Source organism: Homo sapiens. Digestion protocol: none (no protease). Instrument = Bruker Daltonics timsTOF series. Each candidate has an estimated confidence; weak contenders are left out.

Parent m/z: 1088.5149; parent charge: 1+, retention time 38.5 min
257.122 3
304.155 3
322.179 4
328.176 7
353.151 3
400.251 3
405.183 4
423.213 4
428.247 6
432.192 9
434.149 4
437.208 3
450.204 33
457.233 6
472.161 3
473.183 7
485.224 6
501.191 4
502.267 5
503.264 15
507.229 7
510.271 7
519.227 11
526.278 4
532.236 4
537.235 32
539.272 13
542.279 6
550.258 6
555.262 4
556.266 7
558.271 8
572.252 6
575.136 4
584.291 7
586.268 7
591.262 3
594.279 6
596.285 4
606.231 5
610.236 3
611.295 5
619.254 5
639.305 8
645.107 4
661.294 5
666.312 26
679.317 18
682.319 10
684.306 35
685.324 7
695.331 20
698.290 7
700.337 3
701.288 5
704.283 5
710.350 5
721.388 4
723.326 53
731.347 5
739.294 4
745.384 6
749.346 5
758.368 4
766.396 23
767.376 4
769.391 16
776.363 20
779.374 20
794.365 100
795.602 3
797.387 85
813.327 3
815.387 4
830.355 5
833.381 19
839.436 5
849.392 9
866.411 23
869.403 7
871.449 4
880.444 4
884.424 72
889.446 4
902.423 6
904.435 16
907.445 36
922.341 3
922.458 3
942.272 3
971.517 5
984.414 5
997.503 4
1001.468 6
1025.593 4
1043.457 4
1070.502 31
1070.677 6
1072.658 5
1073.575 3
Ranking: {"SPAGHSFLSW": "99%"}
Modified residues: none | Molecular formula: C51H69N13O14 | Backbone bonds with an ion: 9 of 9 | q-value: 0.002 | Protein: Sphingomyelin phosphodiesterase 4 (SMPD4, Q9NXE4) | Residues: 617-626 | Residues whose order the peaks leave open: none
Explained peaks: 353.151 -> int AGHS | 432.192 -> b5-H2O | 450.204 -> b5 | 519.227 -> b6-H2O | 537.235 -> b6 | 639.305 -> y5 | 684.306 -> b7 | 758.368 -> y6-H2O | 769.391 -> a8 | 776.363 -> y6 | 779.374 -> b8-H2O | 797.387 -> b8 | 815.387 -> y7-H2O | 833.381 -> y7 | 866.411 -> b9-H2O | 884.424 -> b9 | 904.435 -> y8 | 1001.468 -> y9 | 1070.502 -> precursor-H2O